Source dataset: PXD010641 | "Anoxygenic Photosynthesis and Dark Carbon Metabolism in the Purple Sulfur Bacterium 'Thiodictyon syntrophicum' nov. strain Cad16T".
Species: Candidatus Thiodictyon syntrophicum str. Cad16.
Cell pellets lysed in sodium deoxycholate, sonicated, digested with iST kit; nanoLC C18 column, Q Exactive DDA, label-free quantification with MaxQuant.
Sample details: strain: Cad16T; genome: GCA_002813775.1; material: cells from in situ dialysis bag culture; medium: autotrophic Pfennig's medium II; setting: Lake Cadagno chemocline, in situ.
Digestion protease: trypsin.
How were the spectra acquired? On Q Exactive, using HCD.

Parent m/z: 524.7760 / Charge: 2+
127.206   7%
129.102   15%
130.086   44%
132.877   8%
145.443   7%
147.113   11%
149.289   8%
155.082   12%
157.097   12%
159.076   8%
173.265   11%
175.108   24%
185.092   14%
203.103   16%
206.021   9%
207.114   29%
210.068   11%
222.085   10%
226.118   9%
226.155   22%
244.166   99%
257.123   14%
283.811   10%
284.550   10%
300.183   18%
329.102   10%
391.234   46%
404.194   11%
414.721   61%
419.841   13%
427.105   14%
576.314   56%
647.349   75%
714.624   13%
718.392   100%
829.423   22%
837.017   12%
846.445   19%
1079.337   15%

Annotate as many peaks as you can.
147.113 y1 +K | 244.166 y2 +P | 391.234 y3 +F | 576.314 y5 +GQ | 647.349 y6 +A | 718.392 y7 +A | 846.445 y8 +Q | 203.103 b2 +TT | 129.102 y1-H2O | 130.086 y1-NH3 | 226.155 y2-H2O | 829.423 y8-NH3 | 185.092 b2-H2O | 175.108 a2 | 257.123 internal AGQ | 404.194 internal AGQF

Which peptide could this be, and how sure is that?
TTQAAGQFPK
Certainty: 0.99

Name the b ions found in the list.
b2.